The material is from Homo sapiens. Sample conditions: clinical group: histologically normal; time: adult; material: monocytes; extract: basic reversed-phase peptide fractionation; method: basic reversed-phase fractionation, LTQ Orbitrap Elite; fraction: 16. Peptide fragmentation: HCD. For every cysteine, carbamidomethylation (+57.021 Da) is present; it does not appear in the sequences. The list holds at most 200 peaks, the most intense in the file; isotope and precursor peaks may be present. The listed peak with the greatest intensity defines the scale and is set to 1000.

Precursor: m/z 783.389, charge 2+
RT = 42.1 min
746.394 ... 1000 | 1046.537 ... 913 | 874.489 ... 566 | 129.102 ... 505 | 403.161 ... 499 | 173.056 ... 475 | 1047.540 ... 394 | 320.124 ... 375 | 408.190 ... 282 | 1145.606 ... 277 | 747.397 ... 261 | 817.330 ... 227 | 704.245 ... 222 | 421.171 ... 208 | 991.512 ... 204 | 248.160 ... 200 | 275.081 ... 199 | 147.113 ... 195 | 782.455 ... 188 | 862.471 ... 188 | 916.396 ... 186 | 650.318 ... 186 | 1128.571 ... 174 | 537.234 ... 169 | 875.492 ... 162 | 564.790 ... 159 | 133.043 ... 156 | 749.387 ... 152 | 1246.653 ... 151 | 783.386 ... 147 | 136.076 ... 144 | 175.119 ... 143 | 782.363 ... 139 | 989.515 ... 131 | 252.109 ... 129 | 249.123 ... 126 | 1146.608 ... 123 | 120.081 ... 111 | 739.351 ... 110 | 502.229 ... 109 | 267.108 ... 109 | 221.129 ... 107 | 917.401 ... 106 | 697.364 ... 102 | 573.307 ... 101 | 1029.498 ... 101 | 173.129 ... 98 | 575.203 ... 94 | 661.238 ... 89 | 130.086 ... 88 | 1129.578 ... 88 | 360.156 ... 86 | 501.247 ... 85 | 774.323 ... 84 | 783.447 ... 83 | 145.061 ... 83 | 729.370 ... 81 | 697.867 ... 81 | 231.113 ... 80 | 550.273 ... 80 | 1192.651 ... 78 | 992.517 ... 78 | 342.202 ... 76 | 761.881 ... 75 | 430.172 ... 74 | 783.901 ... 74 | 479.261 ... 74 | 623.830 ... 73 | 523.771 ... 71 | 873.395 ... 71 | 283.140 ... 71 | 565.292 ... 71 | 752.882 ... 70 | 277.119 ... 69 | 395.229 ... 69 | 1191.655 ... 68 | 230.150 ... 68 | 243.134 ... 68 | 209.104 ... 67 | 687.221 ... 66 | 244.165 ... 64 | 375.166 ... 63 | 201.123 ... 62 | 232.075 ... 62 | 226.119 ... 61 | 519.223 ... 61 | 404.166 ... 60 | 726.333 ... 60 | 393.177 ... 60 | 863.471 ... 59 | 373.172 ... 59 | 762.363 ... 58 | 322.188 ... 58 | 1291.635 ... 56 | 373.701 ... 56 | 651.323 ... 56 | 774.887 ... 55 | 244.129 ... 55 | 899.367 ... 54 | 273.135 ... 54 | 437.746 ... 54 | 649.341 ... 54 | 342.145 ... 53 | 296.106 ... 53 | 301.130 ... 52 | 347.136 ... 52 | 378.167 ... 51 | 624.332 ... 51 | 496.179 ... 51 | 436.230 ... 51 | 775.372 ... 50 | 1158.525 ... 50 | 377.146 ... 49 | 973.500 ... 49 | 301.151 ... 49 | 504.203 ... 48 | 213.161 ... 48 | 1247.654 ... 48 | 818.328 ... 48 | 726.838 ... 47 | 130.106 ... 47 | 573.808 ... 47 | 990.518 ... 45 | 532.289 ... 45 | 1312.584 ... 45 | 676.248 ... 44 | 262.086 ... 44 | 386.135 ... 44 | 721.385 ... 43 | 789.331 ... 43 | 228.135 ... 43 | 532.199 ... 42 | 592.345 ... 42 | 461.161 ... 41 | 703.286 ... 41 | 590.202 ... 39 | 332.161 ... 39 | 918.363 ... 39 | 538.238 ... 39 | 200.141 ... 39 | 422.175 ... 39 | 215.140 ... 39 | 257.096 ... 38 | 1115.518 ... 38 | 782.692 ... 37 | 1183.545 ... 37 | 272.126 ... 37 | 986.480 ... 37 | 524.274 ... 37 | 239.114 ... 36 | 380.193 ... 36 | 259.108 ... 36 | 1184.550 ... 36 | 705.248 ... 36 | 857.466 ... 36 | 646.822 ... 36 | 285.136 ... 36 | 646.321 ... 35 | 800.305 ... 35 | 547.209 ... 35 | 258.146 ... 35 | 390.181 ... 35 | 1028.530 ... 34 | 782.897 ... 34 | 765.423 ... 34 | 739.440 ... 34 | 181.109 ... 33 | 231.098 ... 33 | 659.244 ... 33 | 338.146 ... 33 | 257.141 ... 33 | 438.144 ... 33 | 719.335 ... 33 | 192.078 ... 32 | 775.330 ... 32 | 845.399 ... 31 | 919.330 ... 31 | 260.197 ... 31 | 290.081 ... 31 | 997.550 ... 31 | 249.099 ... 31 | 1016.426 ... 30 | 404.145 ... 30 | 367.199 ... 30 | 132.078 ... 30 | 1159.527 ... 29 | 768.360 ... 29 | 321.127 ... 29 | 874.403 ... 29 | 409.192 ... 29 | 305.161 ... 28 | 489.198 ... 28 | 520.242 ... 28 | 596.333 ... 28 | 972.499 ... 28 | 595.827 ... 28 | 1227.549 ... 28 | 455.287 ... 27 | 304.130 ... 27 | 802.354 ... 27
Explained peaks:
  175.119 y1
  322.188 y2
  436.230 y3
  550.273 y4
  649.341 y5
  746.394 y6
  373.701 y6++
  874.489 y7
  437.746 y7++
  989.515 y8
  1046.537 y9
  523.771 y9++
  1145.606 y10
  573.307 y10++
  1246.653 y11
  623.830 y11++
  697.364 y12++
  173.056 b1
  320.124 b2
  421.171 b3
  520.242 b4
  305.161 y2-NH3
  729.370 y6-NH3
  857.466 y7-NH3
  1028.530 y9-H2O
  1128.571 y10-NH3
  564.790 y10-NH3++
  403.161 b3-H2O
  502.229 b4-H2O
  145.061 a1
  393.177 a3
  783.386 parent++
  173.129 int TV-CO
  201.123 int TV
  221.129 int FT-CO
  231.113 int FT-H2O
  244.129 int DK
  249.123 int FT
  258.146 int TVG
  272.126 int VGD
  301.151 int GDK
  373.172 int TVGD
  120.081 F immonium
  321.127 b2 isotope
  404.166 b3-H2O isotope
  422.175 b3 isotope
  524.274 y9++ isotope
  565.292 y10-NH3++ isotope
  573.808 y10++ isotope
  624.332 y11++ isotope
  697.867 y12++ isotope
  747.397 y6 isotope
  875.492 y7 isotope
  990.518 y8 isotope
  1047.540 y9 isotope
  1129.578 y10-NH3 isotope
  1146.608 y10 isotope
  1247.654 y11 isotope
Best candidate: [Carbamyl]-EFTVGDKPVNNFR
Assignment confidence: 99%
Share of listed intensity explained: 47%
Bonds covered: 12 of 12
Source protein: Protein unc-119 homolog A (UNC119, Q13432)
Organism: Homo sapiens
Observed mass: 1564.763 Da
Residues the ladder does not order: none